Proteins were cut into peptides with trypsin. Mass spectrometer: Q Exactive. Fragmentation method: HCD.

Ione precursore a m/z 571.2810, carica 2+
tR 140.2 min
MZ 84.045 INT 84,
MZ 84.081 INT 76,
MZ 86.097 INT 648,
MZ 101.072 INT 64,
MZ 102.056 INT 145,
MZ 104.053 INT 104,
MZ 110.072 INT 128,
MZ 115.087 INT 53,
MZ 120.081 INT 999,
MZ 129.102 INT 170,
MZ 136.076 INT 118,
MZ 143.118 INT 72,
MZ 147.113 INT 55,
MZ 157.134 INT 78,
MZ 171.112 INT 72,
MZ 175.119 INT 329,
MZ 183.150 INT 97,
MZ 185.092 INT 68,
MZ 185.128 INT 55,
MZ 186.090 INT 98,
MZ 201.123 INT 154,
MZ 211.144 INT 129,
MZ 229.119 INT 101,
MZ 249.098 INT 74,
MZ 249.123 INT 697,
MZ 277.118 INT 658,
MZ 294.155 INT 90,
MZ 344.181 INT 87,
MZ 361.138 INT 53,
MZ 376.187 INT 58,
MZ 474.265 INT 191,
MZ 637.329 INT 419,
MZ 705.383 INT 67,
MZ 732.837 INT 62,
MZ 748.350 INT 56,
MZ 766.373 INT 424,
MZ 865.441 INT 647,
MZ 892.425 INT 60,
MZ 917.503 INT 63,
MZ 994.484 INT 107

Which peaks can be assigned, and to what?
175.12 -> y(1) +R; 474.27 -> y(4) +GLE; 637.33 -> y(5) +Y; 766.37 -> y(6) +E; 865.44 -> y(7) +V; 994.48 -> y(8) +E; 277.12 -> b(2) +FE; 376.19 -> b(3) +V; 249.12 -> a(2); 143.12 -> int(GL-CO); 171.11 -> int(GL); 201.12 -> int(EV-CO); 229.12 -> int(EV); 84.05 -> immonium E-H2O; 86.10 -> immonium L/I; 102.06 -> immonium E; 120.08 -> immonium F; 136.08 -> immonium Y

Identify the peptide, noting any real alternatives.
FEVEYGLER - confident

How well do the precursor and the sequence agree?
We calculate m/z 571.2798, so the error is +2.0 ppm.

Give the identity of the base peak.
The m/z 120.081 peak is immonium F, meaning the immonium ion of phenylalanine.

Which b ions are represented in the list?
b2 and b3.

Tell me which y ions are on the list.
y1, y4, y5, y6, y7 and y8.